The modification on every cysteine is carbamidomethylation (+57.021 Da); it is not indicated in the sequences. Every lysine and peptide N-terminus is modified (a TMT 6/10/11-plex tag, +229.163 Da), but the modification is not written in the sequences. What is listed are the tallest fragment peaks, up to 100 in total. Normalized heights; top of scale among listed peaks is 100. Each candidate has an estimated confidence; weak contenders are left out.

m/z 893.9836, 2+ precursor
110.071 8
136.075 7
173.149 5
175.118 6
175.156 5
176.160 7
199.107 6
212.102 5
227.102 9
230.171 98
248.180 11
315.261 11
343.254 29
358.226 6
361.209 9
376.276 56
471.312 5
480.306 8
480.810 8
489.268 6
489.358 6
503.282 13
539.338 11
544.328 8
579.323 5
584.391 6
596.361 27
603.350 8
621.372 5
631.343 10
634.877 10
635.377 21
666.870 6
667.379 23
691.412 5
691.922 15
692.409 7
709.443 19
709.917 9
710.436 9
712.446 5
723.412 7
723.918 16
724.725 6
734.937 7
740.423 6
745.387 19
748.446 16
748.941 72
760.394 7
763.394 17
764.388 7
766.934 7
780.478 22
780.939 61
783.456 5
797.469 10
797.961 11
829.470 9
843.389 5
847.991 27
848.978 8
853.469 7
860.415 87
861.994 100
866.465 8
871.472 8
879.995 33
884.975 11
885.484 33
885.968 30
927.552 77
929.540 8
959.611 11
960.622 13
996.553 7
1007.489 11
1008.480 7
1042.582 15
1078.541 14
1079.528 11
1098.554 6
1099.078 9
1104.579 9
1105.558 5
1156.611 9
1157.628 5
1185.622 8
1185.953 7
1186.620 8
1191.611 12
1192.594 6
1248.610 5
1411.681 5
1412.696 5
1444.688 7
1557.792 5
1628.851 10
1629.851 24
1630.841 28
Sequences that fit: {"LCQNN(deam)FALGYK": "99%"}
Formula: C75[13C]8H129N17[15N]2O22S
Theoretical neutral mass: 1785.9489 Da
Protein match: Non-selective voltage-gated ion channel VDAC3 (Vdac3, Q9R1Z0)
Residues: 164-174
Stretches of unproven order: none
Peak annotations:
m/z 376.276: y1
m/z 539.338: y2
m/z 596.361: y3
m/z 709.443: y4
m/z 780.478: y5
m/z 927.552: y6
m/z 1042.582: y7
m/z 1156.611: y8
m/z 1444.688: y10
m/z 343.254: b1
m/z 503.282: b2
m/z 631.343: b3
m/z 745.387: b4
m/z 860.415: b5
m/z 1007.489: b6
m/z 1191.611: b8
m/z 1248.610: b9
m/z 1411.681: b10
m/z 579.323: y3-NH3
m/z 692.409: y4-NH3
m/z 843.389: b5-NH3
m/z 315.261: a1
m/z 603.350: a3
m/z 884.975: precursor-H2O 2+
m/z 885.484: precursor-NH3 2+
m/z 136.075: immonium Y
m/z 230.171: cleaved tag
m/z 1412.696: b10 13C

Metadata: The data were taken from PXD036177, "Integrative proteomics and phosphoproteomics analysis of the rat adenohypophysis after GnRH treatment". Origin (species): Rattus norvegicus. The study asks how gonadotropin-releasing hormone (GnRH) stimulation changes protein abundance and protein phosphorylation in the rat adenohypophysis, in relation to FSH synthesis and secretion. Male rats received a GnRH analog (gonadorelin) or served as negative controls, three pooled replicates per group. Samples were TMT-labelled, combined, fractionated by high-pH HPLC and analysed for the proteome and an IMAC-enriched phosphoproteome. Sample details: material: adenohypophysis; multiplexed conditions: negative control and GnRH (gonadorelin) treated. The proteins underwent trypsin digestion. Spectra from Q Exactive HF, fragmentation method HCD.